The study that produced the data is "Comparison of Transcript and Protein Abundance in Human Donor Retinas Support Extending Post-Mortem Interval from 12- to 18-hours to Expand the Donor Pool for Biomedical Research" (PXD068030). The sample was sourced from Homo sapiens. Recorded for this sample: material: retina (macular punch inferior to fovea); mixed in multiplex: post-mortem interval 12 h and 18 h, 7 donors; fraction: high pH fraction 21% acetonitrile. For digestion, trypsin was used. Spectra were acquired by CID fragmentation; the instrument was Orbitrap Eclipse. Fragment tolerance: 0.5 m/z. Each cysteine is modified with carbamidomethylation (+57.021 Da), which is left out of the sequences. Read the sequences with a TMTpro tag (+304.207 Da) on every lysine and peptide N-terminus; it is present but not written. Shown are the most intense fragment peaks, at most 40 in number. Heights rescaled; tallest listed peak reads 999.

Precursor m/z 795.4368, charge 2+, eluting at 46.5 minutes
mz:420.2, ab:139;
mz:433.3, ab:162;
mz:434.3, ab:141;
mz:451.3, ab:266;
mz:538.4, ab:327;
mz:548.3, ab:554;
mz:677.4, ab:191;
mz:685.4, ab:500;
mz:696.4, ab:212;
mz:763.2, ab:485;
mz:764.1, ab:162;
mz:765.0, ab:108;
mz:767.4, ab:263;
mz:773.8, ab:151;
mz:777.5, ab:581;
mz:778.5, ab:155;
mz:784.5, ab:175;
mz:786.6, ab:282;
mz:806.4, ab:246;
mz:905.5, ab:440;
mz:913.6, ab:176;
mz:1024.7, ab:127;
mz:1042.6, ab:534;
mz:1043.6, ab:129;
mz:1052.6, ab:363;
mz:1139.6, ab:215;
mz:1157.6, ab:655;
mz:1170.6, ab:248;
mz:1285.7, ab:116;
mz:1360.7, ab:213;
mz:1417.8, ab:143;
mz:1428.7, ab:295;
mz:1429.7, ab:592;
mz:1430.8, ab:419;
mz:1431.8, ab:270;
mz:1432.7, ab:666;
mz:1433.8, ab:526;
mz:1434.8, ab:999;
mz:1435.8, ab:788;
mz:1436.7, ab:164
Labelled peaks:
* 1157.6 = y7
* 548.3 = b2
* 1042.6 = y6
* 685.4 = y3
* 905.5 = b5
* 1052.6 = b6
* 538.4 = y2
* 786.6 = precursor-H2O 2+
* 451.3 = y1
* 767.4 = y4-NH3
* 806.4 = b4
* 1139.6 = b7
* 677.4 = b3
* 913.6 = y5
* 784.5 = y4
* 433.3 = b1
* 1043.6 = y6 13C
Sequence: QDEEVFSK - 0.99
Modifications: only the fixed ones; Error: -0.2 ppm; Backbone bonds with an ion: 7 of 7; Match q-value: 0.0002; From protein: Cone cGMP-specific 3',5'-cyclic phosphodiesterase subunit alpha' (PDE6C, P51160); Organism: Homo sapiens; Precursor neutral mass: 1588.859 Da; Stretches of unproven order: none